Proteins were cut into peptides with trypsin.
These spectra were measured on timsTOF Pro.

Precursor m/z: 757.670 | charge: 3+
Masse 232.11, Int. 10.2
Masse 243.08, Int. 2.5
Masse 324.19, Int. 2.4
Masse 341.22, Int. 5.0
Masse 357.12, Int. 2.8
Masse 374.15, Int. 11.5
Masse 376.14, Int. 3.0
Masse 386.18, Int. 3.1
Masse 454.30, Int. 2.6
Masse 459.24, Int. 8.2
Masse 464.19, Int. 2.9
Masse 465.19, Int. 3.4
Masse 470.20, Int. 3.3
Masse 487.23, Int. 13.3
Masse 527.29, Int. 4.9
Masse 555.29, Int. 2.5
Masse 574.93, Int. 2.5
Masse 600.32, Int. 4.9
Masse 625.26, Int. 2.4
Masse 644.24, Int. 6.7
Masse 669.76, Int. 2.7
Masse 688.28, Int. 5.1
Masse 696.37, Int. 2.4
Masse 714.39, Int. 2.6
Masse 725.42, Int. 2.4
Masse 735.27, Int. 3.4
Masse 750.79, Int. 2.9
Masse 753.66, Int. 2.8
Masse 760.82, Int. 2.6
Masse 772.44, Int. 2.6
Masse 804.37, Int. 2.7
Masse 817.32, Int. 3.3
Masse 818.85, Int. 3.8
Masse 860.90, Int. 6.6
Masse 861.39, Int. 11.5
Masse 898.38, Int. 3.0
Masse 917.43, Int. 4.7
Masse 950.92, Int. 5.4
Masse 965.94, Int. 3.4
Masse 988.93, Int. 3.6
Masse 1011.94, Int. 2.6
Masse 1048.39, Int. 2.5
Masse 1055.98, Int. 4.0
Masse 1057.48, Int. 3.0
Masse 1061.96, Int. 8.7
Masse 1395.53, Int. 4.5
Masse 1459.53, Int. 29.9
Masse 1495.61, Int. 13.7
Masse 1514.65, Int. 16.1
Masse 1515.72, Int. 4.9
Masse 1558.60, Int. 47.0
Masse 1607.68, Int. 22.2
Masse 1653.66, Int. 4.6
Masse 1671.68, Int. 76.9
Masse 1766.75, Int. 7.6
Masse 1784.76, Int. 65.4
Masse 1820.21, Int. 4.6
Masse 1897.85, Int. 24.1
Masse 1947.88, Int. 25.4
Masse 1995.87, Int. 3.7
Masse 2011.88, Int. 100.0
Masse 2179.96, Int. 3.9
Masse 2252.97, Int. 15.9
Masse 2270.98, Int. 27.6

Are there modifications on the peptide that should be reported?
Yes. On the peptide: carbamidomethylation on C1, oxidation on M12 and carbamidomethylation on C17.

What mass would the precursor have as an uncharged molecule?
Applying (m/z − 1.00728) × 3 yields 2269.988 Da.

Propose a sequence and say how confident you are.
  C[Carbamidomethyl]VNIILVGDHGM[Oxidation]EESHC[Carbamidomethyl]ER (prob. 0.99)

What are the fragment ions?
341.22 internal NII | 357.12 b3-17 | 374.15 b3 | 454.30 internal NIIL | 459.24 a4 | 464.19 y3 | 470.20 b4-17 | 487.23 b4 | 600.32 b5 | 644.24 y10^2 | 688.28 y5 | 696.37 b6-17 | 817.32 y6 | 1055.98 y18^2 | 1395.53 y12-64 | 1459.53 y12 | 1558.60 y13 | 1607.68 y14-64 | 1653.66 y14-18 | 1671.68 y14 | 1766.75 y15-18 | 1784.76 y15 | 1897.85 y16 | 1947.88 y17-64 | 2011.88 y17 | 2270.98 precursor

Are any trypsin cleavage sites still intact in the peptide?
It has none.

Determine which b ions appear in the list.
b3, b4 and b5.